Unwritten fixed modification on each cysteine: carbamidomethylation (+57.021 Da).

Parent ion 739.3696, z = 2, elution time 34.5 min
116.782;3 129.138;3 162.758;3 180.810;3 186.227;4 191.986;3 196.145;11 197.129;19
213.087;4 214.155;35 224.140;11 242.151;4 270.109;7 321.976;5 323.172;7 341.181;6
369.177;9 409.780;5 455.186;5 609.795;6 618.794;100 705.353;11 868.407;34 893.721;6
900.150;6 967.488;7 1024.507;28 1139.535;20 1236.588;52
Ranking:
#1 QLPN(+0.98)GVYTTAEQR | 0.99
Modifications: deamidation on N4
Calculated mass: 1476.7209 Da
Error: +2.6 ppm
Intensity explained: 70%
Protein: Coiled-coil domain-containing protein 146 (CCDC146, Q8IYE0)
Location: 897-909
Protein's organism: Homo sapiens
Neutral mass: 1476.725 Da
Order not fixed by the main ion series: Q1-L2, V6-Y7, T8-R13
Fragment matches:
mz,ion
213.09,int. PN(+0.98)
214.16,a2
224.14,b2-H2O
242.15,b2
270.11,int. PN(+0.98)G
369.18,int. PN(+0.98)GV
609.80,y11-H2O^2
618.79,y11^2
705.35,y6
967.49,y8
1024.51,y9
1139.54,y10
1236.59,y11

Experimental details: Sample origin: Homo sapiens. Enzyme: trypsin. Fragmentation technique: HCD.